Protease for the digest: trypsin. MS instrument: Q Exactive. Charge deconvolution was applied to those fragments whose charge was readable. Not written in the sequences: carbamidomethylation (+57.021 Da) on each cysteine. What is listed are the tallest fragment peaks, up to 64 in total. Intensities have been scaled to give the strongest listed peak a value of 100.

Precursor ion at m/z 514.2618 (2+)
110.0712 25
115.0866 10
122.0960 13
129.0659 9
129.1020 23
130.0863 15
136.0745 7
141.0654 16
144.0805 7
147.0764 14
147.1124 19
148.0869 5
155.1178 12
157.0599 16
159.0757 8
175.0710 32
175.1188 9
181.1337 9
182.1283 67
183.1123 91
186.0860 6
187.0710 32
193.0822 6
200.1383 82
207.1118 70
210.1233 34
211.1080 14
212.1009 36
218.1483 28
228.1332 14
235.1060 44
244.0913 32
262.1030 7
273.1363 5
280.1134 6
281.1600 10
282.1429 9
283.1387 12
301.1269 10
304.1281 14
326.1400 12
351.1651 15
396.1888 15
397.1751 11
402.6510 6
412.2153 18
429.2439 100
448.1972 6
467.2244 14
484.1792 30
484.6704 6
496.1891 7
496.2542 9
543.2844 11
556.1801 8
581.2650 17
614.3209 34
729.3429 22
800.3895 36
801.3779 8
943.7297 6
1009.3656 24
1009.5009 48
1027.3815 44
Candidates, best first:
- QVADANPNAK (0.99)
Mass error: -0.4 ppm | Explained intensity: 39% | Cleavages seen: 7 of 9 | Measured neutral mass: 1026.509 Da
Annotated peaks: 147.11 -> y1 | 218.15 -> y2 | 429.24 -> y4 | 543.28 -> y5 | 614.32 -> y6 | 729.34 -> y7 | 800.39 -> y8 | 228.13 -> b2 | 129.10 -> y1-H2O | 130.09 -> y1-NH3 | 412.22 -> y4-NH3 | 210.12 -> b2-H2O | 211.11 -> b2-NH3 | 281.16 -> b3-H2O | 282.14 -> b3-NH3 | 396.19 -> b4-H2O | 397.18 -> b4-NH3 | 467.22 -> b5-H2O | 581.27 -> b6-H2O | 200.14 -> a2 | 283.14 -> int. ANP